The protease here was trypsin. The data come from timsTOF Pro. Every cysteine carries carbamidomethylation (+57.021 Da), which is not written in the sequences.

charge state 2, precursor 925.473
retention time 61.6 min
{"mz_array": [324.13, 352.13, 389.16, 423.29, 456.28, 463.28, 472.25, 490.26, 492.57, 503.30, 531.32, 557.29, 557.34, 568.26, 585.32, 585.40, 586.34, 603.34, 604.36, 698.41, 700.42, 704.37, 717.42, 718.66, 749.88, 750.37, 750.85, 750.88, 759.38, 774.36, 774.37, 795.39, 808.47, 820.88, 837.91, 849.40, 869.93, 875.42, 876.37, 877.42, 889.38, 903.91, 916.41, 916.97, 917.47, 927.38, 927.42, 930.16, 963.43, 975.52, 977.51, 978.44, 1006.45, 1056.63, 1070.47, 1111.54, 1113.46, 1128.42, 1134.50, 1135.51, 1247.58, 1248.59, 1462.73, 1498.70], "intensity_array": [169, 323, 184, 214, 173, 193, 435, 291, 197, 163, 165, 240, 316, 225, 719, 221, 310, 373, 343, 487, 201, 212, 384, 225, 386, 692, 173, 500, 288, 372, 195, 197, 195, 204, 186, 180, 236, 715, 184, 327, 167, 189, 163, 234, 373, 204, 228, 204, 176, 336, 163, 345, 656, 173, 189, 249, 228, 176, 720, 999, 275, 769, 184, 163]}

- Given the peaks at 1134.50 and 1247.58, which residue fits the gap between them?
  A difference of 113.08 is observed; it matches leucine or isoleucine (L/I), residue mass 113.08.

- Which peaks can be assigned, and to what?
  456.28 int. QTII; 472.25 b(4)-H2O; 490.26 b(4); 585.32 b(5)-H2O; 603.34 b(5); 698.41 b(6)-H2O; 774.37 y(6); 795.39 y(13)(2+); 875.42 y(7); 916.97 p-NH3(2+); 917.47 p-NH3(2+) 13C; 975.52 b(8); 1006.45 y(8); 1134.50 y(9); 1135.51 y(9) 13C; 1247.58 y(10)

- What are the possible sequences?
  LFQTIIQMTQNEDLR, probability 0.99

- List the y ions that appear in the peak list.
  y6, y7, y8, y9, y10 and y13.

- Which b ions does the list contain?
  b4, b5 and b8.

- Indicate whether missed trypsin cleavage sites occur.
  Zero missed sites.